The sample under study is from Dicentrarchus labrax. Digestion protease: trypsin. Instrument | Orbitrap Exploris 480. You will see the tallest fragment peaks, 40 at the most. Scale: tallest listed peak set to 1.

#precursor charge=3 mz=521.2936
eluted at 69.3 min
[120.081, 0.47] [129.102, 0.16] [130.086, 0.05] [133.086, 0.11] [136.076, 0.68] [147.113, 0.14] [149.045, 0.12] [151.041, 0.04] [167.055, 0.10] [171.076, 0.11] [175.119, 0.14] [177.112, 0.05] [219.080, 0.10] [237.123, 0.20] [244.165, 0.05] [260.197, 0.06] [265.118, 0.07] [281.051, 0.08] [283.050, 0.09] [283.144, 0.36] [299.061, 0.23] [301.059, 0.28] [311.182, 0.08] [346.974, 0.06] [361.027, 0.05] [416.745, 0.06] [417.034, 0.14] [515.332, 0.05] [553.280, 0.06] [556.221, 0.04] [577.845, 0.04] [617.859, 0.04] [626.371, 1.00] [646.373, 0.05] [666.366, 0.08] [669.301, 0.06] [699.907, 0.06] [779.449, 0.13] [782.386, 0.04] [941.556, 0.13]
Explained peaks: 175.119 is y1, 515.332 is y4, 646.373 is y5, 941.556 is y8, 577.845 is y10++, 626.371 is y11++, 699.907 is y12++, 617.859 is y11-NH3++, 283.144 is a2, 311.182 is PGR internal, 120.081 is F immonium, 136.076 is Y immonium
Top hit: YFPGRPVVMNLLR [0.99]
Mods: none | Error: -0.6 ppm | Cleavages seen: 7 of 12 | From protein: Sulfhydryl oxidase (qsox1, A0A8C4HSY1) | Location: 350-362 | Species: Dicentrarchus labrax